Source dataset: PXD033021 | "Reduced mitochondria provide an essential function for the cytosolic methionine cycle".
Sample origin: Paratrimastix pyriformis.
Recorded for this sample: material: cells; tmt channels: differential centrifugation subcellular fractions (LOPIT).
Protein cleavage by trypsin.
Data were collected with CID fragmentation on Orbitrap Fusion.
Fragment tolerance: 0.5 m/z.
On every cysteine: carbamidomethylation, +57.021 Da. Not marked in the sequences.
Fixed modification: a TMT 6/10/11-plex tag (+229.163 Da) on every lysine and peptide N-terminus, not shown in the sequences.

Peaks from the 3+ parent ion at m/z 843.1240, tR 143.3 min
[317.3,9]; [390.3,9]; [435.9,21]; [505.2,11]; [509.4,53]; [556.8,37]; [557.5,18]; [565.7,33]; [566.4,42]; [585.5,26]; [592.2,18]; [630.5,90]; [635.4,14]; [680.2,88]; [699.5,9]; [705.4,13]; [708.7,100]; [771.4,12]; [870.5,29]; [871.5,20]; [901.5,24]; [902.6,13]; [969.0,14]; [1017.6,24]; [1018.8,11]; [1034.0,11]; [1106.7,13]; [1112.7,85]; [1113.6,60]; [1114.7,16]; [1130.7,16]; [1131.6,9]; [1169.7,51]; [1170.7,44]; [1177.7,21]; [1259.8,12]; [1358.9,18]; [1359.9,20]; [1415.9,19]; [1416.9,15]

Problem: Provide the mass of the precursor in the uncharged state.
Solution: 2526.350 Da, where the mass equals 3 times (m/z − 1.00728).

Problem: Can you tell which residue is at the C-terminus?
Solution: R = arginine.

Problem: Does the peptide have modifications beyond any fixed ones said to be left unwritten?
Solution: No.

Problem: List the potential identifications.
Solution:
1. EQGVQVFIEVGPNPVLSGMAAR (confident, 99%)

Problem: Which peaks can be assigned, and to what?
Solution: 317.3 [y3], 505.2 [y5], 592.2 [y6], 705.4 [y7], 901.5 [y9], 1112.7 [y11], 556.8 [y11^2+], 1169.7 [y12], 585.5 [y12^2+], 771.4 [b5], 870.5 [b6], 435.9 [b6^2+], 1017.6 [b7], 509.4 [b7^2+], 1130.7 [b8], 1259.8 [b9], 630.5 [b9^2+], 1358.9 [b10], 680.2 [b10^2+], 1415.9 [b11], 708.7 [b11^2+], 969.0 [b16^2+], 699.5 [y14^2+ or b11-H2O^2+], 871.5 [b6 13C], 902.6 [y9 13C], 1018.8 [b7 13C], 1113.6 [y11 13C], 1131.6 [b8 13C], 1170.7 [y12 13C], 1416.9 [b11 13C]

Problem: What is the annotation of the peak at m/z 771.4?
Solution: m/z 771.4 is b5: the first 5 residues (EQGVQ), charge 1+.

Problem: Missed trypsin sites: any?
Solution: No missed cleavages.

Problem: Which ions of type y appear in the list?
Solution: y3, y5, y6, y7, y9, y11 and y12.